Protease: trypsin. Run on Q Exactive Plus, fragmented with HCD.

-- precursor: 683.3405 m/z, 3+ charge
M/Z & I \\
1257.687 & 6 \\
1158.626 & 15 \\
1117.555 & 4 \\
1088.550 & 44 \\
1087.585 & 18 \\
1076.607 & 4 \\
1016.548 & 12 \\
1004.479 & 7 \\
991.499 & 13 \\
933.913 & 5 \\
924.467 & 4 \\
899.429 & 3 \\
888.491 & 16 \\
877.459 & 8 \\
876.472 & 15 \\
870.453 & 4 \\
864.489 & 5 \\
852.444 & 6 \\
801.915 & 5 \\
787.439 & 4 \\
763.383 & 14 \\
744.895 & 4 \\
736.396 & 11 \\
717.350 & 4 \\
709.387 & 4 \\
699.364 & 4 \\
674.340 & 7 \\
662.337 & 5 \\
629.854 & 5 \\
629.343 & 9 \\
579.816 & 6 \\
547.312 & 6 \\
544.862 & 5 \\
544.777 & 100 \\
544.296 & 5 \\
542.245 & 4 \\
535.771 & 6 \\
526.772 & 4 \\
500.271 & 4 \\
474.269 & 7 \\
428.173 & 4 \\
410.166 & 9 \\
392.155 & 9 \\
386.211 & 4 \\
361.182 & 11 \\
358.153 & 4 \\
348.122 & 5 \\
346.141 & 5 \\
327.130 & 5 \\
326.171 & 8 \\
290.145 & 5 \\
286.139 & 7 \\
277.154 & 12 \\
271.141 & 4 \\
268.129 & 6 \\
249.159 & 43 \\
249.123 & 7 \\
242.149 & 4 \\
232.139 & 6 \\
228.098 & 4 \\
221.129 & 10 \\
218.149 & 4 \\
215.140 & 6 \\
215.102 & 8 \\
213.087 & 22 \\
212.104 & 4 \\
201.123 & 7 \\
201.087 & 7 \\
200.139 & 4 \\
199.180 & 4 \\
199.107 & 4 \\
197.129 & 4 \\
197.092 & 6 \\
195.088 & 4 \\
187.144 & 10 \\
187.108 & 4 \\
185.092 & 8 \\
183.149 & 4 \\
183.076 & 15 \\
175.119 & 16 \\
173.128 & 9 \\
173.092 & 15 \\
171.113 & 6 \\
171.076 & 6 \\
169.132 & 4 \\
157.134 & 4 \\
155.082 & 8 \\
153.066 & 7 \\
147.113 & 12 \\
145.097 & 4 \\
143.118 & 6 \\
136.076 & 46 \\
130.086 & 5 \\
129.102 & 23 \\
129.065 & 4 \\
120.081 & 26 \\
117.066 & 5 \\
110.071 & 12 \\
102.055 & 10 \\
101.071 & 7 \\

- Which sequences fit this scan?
  EAGSTMDVVAAQTK(gg)AIADR
Assignment confidence: 99%
Competing matches: n/a

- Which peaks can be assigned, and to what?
  m/z 101.071: imm Q
m/z 102.055: a1
m/z 173.092: a2
m/z 175.119: y1
m/z 183.076: b2-H2O
m/z 201.087: b2
m/z 242.149: internal VAA
m/z 271.141: internal AAQ
m/z 290.145: y2
m/z 327.130: b4-H2O
m/z 346.141: internal MDV
m/z 348.122: internal TMD
m/z 361.182: y3
m/z 428.173: b5-H2O
m/z 474.269: y4
m/z 544.296: y9(2+)
m/z 579.816: y10(2+)
m/z 629.343: y11(2+)
m/z 736.396: y13(2+)
m/z 787.439: y6
m/z 801.915: y14(2+)
m/z 852.444: y15(2+)
m/z 888.491: y7
m/z 924.467: y17(2+)
m/z 1016.548: y8
m/z 1087.585: y9
m/z 1158.626: y10
m/z 1257.687: y11

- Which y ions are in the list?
  y1, y2, y3, y4, y6, y7, y8, y9, y10, y11, y13, y14, y15 and y17.

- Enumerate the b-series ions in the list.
  b2.

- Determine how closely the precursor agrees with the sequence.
  theoretical_mz=683.3407; error=-0.4 ppm.

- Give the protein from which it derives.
  Triosephosphate isomerase, cytosolic (CTIMC, P48491), residues 136 to 154.